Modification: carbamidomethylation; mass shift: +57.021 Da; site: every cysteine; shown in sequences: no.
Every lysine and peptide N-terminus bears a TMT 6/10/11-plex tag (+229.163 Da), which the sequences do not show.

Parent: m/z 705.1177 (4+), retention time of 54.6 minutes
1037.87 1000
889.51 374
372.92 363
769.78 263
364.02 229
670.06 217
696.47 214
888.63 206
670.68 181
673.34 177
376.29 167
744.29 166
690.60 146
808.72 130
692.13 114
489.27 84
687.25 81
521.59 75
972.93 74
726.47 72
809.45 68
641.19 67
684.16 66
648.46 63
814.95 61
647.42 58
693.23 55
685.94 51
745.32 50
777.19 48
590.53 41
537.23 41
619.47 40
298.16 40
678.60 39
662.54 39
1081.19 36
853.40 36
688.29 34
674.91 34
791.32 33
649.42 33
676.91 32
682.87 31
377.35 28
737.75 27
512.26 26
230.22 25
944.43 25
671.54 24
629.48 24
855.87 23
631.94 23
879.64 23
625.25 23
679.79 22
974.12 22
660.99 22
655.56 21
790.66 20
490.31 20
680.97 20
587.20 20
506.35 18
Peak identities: 376.29 = y1 +K | 489.27 = y2 +L | 647.42 = y4 +GT | 744.29 = y5 +P | 372.92 = y5++ | 944.43 = y7 +AE | 769.78 = b13++ | 853.40 = b15++ +PA | 888.63 = b16++ +A | 972.93 = b18++ +PA | 1037.87 = b19++ +E | 726.47 = y5-H2O | 808.72 = b14-H2O++ | 377.35 = y1 isotope | 490.31 = y2 isotope | 745.32 = y5 isotope
Suggested sequence: TGSQEGTSMEGSRPAAPAEPGTLK
Est. probability: 0.99
PTMs: only the fixed ones
Chemical formula: C112[13C]8H199N31[15N]2O42S
Precursor error: +1.3 ppm
Share of listed intensity explained: 47%
Cleavages seen: 9 of 23
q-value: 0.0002
Precursor neutral mass: 2816.442 Da
Residues the ladder does not order: T1-R13, P14-A15, G21-T22

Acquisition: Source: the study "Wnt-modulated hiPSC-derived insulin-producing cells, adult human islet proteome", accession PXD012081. Taxonomy: Homo sapiens. Enzymatic digestion was performed using trypsin. Spectra were acquired by CID fragmentation; the instrument was Orbitrap Fusion. Expect fragment mass errors of up to 0.5 m/z.